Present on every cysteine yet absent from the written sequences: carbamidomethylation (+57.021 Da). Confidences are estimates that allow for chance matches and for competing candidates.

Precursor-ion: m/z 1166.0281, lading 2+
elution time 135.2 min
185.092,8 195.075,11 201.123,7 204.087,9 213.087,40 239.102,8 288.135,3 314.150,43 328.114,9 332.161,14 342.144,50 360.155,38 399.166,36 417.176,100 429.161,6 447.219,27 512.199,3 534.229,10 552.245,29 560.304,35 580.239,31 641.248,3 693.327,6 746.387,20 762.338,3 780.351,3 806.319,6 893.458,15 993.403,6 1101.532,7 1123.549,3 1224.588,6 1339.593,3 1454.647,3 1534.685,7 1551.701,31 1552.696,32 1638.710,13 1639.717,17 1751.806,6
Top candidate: (+26)-EGFGYLSPDDTTEFWLGNEK, probability 90%
Precursor error: +1.6 ppm
Bonds covered: 14 of 19
Fragment annotation: y4 = 447.219, y5 = 560.304, y6 = 746.387, y7 = 893.458, y9 = 1123.549, y10 = 1224.588, y11 = 1339.593, y12 = 1454.647, y13 = 1551.701, y14 = 1638.710, y15 = 1751.806, b2 = 213.087, b3 = 360.155, b4 = 417.176, b5 = 580.239, b6 = 693.327, b7 = 780.351, y13-NH3 = 1534.685, b2-H2O = 195.075, b3-H2O = 342.144, b4-H2O = 399.166, b7-H2O = 762.338, a2 = 185.092, a3 = 332.161, a5 = 552.245, internal LS = 201.123, internal PDD = 328.114, internal PDDT = 429.161, y13 isotope = 1552.696, y14 isotope = 1639.717

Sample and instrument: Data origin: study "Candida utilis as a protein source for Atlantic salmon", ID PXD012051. The sample was taken from Salmo salar. Recorded for this sample: material: blood plasma. The proteins underwent trypsin digestion. Data were collected on Q Exactive.